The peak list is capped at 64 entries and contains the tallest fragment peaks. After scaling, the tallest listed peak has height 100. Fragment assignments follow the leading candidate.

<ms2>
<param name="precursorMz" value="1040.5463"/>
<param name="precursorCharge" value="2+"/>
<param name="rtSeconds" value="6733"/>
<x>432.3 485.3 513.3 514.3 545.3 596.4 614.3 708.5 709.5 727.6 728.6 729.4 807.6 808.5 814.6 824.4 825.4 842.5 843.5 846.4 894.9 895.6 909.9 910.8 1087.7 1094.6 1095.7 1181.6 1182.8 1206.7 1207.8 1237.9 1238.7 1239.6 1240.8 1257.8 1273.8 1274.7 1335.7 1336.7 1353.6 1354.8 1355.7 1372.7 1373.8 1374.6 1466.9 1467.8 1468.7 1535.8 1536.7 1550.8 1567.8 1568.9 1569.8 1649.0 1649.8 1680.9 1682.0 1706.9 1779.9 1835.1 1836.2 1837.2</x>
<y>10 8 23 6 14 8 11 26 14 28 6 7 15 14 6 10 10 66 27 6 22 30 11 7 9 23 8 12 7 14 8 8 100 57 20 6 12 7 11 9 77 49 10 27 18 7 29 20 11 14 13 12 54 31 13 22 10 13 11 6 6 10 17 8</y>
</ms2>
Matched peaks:
| m/z | ion |
|---|---|
| 432.3 | y4 |
| 545.3 | y5 |
| 708.5 | y6 |
| 807.6 | y7 |
| 1094.6 | y10 |
| 1181.6 | y11 |
| 1238.7 | y12 |
| 1353.6 | y13 |
| 1466.9 | y14 |
| 1567.8 | y15 |
| 1680.9 | y16 |
| 1779.9 | y17 |
| 513.3 | b5 |
| 614.3 | b6 |
| 727.6 | b7 |
| 842.5 | b8 |
| 1087.7 | b11 |
| 1273.8 | b13 |
| 1372.7 | b14 |
| 1535.8 | b15 |
| 1649.0 | b16 |
| 1335.7 | y13-H2O |
| 1550.8 | y15-NH3 |
| 596.4 | b6-H2O |
| 485.3 | a5 |
| 814.6 | a8 |
| 514.3 | b5 isotope |
| 728.6 | b7 isotope |
| 843.5 | b8 isotope |
| 1095.7 | y10 isotope |
| 1239.6 | y12 isotope |
| 1274.7 | b13 isotope |
| 1336.7 | y13-H2O isotope |
| 1354.8 | y13 isotope |
| 1373.8 | b14 isotope |
| 1467.8 | y14 isotope |
| 1536.7 | b15 isotope |
| 1568.9 | y15 isotope |
| 1649.8 | b16 isotope |
| 1682.0 | y16 isotope |
Proposed sequence: KGDVITLDGSTGEVYLGEVK
Reliability: secure, 99%
Other contenders: nothing close
Modifications: none | Formula: C91H150N22O33 | Calculated mass: 2079.0736 Da | Precursor error: +2.2 ppm | Backbone bonds with an ion: 13 of 19 | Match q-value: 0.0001 | Neutral mass: 2079.078 Da | Order not fixed by the main ion series: K1-D3, G12-E13, G17-K20

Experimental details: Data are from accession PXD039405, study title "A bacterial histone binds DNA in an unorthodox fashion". Sample details: organism: Bdellovibrio bacteriovorus; material: cells; extract: sucrose gradient top fraction (soluble cytosolic proteins); method: LTQ Orbitrap Velos, CID, 120 min stepped gradient. Protease used: trypsin. The fragments were produced by CID. Fragment masses are of low resolution, good to about 0.5 m/z.